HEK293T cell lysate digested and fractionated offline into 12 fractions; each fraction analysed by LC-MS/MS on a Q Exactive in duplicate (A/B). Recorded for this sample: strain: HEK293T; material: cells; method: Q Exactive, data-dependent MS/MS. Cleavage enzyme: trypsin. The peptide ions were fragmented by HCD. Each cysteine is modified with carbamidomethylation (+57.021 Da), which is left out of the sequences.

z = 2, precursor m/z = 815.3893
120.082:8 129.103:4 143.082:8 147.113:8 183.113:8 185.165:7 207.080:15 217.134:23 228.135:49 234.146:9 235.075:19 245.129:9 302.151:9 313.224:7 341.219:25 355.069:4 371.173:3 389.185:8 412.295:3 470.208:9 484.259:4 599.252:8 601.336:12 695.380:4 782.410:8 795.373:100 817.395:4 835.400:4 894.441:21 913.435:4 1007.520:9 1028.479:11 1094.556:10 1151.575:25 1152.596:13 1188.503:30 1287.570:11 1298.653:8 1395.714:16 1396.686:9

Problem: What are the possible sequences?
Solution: M(+15.99)SPFGSLVPVECYK [very strong]

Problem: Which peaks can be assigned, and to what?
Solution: 120.082 [Imm-F], 129.103 [y(1)-18], 147.113 [y(1)], 207.080 [a(2)], 217.134 [internal-PF-28], 235.075 [b(2)], 245.129 [internal-PF], 302.151 [internal-PFG], 389.185 [internal-SPFG], 470.208 [y(3)], 599.252 [y(4)], 601.336 [internal-PFGSLV], 795.373 [y(6)], 817.395 [b(8)-18], 835.400 [b(8)], 894.441 [y(7)], 1007.520 [y(8)], 1094.556 [y(9)], 1151.575 [y(10)], 1298.653 [y(11)], 1395.714 [y(12)]

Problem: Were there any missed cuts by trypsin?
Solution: No missed sites.

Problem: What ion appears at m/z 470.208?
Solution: m/z 470.208 = y(3); the last 3 residues (CYK), charge 1+.

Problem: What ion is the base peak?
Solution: The peak at m/z 795.373 is the ion y(6), which here means the last 6 residues (PVECYK), charge 1+.

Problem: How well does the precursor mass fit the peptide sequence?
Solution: The calculated m/z comes out at 815.3862, for an error of +3.8 ppm.